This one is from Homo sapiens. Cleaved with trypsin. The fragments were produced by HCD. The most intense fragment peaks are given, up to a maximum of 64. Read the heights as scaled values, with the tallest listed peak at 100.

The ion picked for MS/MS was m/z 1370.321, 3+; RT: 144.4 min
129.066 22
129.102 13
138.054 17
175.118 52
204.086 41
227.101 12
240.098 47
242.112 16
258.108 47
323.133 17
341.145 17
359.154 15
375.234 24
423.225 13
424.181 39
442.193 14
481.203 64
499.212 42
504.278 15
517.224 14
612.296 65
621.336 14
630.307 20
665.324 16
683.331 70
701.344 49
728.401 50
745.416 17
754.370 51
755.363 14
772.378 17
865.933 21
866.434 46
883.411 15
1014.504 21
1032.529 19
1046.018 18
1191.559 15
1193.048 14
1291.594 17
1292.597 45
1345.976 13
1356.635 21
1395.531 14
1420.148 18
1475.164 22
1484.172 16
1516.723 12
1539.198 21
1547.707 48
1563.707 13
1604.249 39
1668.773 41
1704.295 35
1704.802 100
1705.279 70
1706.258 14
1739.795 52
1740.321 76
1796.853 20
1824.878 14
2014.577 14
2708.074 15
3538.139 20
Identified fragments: y1 (175.118), b2-H2O (240.098), b2 (258.108), b3-H2O (341.145), b3 (359.154), y3 (375.234), b4-H2O (442.193), b5-H2O (499.212), y4 (504.278), b5 (517.224), b6-H2O (612.296), b6 (630.307), b7-H2O (683.331), b7 (701.344), y6 (745.416), b8-H2O (754.370), b8-NH3 (755.363), b8 (772.378), y15^2 (865.933), y15^2 iso1 (866.434), b9-H2O (883.411), b10 (1014.504), y20^2 (1191.559), y22^2 (1291.594), y25-NH3^2 (1475.164), y26-NH3^2 (1539.198), y26^2 (1547.707), y27^2 (1604.249), y28^2 (1668.773), y29^2 (1704.295), y29^2 iso1 (1704.802), y30^2 (1739.795), y32^2 (1824.878)
Call: EQTTGLAAELQQQQAEYEDLMGQKDDLNSQLQESLR via the M+1 peak
Certainty: 0.90
Mods: none
Molecular formula: C170H275N49O67S
Calculated monoisotopic mass: 4106.9339 Da
Explained intensity: 59%
Protein's organism: Homo sapiens
Measured neutral mass: 4107.941 Da (M+1 peak)
Residues the ladder does not order: E1-Q2, A15-E16, Y17-M21, G22-Q30, L31-Q32, S34-L35